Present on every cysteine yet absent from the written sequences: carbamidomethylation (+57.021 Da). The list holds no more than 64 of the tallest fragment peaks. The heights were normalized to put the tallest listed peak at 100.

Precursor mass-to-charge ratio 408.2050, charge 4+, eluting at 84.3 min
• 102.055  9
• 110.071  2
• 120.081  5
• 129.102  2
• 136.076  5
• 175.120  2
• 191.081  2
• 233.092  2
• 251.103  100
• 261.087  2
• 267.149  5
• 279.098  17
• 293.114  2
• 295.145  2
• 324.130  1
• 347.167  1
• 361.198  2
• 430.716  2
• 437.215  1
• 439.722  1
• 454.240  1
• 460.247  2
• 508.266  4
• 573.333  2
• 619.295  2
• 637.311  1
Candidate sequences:
1. HGELKETTPEFWR, probability 90%
Chemical formula: C74H108N20O22; Mass error: -2.3 ppm; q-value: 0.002; Protein: Sideroflexin FSF1 (FSF1, Q12029); Location: 56-68; Measured neutral mass: 1628.791 Da
Labelled peaks: 102.055 [E immonium], 110.071 [H immonium], 120.081 [F immonium], 175.120 [y1], 324.130 [b3], 361.198 [y2], 437.215 [b4], 439.722 [b8-H2O^2], 508.266 [y3], 619.295 [y4-H2O], 637.311 [y4]

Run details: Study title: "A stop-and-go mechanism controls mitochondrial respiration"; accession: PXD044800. The sample comes from Saccharomyces cerevisiae. The digesting enzyme was trypsin. Run on Orbitrap Exploris 480.